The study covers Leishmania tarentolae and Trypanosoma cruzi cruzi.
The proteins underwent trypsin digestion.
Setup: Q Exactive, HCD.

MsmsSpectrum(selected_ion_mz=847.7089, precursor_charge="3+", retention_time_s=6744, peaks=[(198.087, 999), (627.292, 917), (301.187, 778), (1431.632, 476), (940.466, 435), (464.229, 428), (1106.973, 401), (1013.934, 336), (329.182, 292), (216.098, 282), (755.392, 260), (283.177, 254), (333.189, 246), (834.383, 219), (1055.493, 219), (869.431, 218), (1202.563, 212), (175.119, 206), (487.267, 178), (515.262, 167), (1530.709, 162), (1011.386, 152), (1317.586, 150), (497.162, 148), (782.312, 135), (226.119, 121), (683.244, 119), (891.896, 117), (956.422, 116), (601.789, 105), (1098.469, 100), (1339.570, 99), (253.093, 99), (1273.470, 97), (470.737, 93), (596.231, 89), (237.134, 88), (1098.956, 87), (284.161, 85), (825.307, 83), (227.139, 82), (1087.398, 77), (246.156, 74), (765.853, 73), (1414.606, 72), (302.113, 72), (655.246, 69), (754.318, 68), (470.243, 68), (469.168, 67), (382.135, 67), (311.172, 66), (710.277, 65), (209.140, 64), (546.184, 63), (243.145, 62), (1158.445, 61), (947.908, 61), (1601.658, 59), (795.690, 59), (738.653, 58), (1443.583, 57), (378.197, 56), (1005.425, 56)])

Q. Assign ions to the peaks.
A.
* 175.12 = y1 +R
* 246.16 = y2 +A
* 333.19 = y3 +S
* 464.23 = y4 +M
* 627.29 = y5 +Y
* 755.39 = y6 +K
* 378.20 = y6^2+
* 869.43 = y7 +N
* 940.47 = y8 +A
* 470.74 = y8^2+
* 1055.49 = y9 +D
* 1202.56 = y10 +F
* 601.79 = y10^2+
* 1317.59 = y11 +D
* 1431.63 = y12 +N
* 1530.71 = y13 +V
* 765.85 = y13^2+
* 834.38 = y14^2+ +H
* 891.90 = y15^2+ +D
* 956.42 = y16^2+ +E
* 1013.93 = y17^2+ +D
* 1106.97 = y18^2+ +W
* 216.10 = b3 +GTG
* 329.18 = b4 +L
* 515.26 = b5 +W
* 1339.57 = b12
* 1601.66 = b14 +FD
* 1414.61 = y12-NH3
* 947.91 = y16-NH3^2+
* 1005.43 = y17-NH3^2+
* 1098.47 = y18-NH3^2+
* 198.09 = b3-H2O
* 311.17 = b4-H2O
* 301.19 = a4
* 487.27 = a5
* 209.14 = int HV-CO
* 237.13 = int HV
* 243.15 = int NK
* 253.09 = int DH
* 302.11 = int WD
* 382.14 = int EDH
* 497.16 = int DEDH
* 546.18 = int WDED

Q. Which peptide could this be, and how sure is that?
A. GTGLWDEDHVNDFDANKYMSAR (99%)